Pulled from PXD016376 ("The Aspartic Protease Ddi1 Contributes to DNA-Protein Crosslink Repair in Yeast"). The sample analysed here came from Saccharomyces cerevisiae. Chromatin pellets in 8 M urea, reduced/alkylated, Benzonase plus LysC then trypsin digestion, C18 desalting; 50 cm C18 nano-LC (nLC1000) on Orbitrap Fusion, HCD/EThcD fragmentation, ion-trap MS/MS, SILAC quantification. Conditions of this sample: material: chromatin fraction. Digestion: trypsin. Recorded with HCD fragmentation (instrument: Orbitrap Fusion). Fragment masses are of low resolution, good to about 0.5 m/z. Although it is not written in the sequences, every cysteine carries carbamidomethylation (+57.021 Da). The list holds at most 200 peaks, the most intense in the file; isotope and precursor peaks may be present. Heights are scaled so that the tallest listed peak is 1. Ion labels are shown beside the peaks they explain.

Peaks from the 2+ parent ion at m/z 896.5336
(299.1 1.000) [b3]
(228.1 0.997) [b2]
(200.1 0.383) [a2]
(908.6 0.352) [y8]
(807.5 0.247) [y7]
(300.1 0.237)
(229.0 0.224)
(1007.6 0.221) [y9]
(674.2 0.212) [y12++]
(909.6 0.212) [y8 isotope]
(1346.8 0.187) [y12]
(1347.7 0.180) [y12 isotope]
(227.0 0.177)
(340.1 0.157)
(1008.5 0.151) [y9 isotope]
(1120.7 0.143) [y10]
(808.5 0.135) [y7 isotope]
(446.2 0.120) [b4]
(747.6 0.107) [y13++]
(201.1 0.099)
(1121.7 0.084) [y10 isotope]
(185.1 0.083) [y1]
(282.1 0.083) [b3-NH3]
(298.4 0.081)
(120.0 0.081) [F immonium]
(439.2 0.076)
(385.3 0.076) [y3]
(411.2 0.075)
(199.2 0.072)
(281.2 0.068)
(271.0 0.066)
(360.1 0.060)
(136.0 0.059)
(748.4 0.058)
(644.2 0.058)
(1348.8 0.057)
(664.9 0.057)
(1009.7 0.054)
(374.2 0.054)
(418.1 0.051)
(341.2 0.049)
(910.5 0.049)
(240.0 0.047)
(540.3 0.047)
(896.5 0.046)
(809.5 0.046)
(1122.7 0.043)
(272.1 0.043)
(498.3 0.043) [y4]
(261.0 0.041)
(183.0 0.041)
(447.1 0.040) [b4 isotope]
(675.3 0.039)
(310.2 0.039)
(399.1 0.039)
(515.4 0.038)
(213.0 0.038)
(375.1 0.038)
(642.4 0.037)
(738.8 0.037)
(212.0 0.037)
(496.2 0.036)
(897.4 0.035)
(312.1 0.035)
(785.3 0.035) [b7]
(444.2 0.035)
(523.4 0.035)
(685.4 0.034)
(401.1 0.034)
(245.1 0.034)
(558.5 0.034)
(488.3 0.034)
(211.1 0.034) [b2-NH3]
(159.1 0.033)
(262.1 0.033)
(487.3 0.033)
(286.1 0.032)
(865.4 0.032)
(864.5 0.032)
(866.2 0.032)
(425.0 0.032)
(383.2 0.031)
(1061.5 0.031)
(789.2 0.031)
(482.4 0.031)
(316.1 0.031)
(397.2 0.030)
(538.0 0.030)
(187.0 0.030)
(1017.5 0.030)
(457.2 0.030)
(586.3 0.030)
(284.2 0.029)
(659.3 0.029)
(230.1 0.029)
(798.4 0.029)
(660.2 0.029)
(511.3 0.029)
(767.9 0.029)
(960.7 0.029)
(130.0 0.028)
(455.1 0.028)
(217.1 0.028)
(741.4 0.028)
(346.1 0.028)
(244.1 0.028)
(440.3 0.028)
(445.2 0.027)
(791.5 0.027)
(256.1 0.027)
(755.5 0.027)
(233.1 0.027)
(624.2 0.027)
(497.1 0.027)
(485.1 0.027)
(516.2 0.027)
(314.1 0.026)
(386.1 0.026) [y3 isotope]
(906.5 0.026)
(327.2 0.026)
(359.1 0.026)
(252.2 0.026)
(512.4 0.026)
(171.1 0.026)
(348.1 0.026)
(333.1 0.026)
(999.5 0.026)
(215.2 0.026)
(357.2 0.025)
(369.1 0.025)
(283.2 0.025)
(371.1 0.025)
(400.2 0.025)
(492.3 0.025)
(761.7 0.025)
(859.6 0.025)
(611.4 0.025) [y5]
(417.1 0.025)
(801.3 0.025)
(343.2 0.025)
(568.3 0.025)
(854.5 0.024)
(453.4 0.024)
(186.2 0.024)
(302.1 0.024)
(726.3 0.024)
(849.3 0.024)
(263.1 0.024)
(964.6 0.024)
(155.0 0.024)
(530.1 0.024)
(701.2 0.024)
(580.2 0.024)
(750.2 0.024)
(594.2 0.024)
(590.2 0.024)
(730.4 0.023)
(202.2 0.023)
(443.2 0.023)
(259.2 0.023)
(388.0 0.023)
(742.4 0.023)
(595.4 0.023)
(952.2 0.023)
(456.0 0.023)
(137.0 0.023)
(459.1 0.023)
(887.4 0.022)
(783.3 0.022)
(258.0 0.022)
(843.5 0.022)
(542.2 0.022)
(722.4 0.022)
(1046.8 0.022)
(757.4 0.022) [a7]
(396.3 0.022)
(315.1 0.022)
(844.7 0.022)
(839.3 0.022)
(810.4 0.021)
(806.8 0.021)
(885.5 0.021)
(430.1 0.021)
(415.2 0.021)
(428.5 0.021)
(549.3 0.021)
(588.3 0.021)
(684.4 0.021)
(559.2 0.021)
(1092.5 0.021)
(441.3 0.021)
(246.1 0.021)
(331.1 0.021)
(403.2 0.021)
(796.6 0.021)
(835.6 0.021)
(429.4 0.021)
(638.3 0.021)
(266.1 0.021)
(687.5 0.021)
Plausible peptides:
* NIAFPELVTPVIISLR[Label:13C(6)15N(4)] (almost certain, 99%)
Mods: a heavy SILAC label on R16 | Calculated mass: 1791.0534 Da | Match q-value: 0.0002 | Protein: Nucleolar complex protein 2 (NOC2, P39744) | Protein positions: 581-596 | Organism: Saccharomyces cerevisiae | Measured neutral mass: 1791.053 Da | Order not fixed by the main ion series: N1-I2, P5-E6, P10-V11, S14-L15